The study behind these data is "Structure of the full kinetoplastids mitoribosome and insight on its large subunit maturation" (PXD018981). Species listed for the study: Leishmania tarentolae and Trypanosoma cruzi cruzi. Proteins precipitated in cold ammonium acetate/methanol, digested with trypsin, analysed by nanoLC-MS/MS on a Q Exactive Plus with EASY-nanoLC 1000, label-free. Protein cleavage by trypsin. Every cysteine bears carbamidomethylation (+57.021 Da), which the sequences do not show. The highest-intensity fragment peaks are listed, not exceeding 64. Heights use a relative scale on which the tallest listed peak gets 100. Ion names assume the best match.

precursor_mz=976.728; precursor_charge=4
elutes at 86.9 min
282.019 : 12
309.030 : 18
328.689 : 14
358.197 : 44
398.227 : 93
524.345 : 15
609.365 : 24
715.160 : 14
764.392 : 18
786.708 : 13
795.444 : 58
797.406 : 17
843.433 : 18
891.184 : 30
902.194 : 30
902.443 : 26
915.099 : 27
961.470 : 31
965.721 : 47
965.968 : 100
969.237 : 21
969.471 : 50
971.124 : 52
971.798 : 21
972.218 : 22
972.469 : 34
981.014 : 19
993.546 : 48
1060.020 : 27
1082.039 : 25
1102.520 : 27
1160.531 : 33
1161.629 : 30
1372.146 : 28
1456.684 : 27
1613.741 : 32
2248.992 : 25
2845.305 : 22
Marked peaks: y8 = 795.444, y8^2 = 398.227, y10 = 993.546, y12 = 1161.629, y23^2 = 1082.039, y24^3 = 764.392, y25^3 = 797.406, b8 = 902.443, b10 = 1102.520, b15 = 1613.741, b22^2 = 1160.531, b27^2 = 1372.146, b27^3 = 915.099, b29^3 = 971.124, precursor-H2O^4 = 972.218, precursor-NH3^4 = 972.469
Peptide candidates: {"LADYRPEGEAPGEEVKSDAPAVPSPAAPAPTPPPSGGKR, carrying a potassium ion in place of a proton (+37.956 Da) at an undetermined site": "40%"}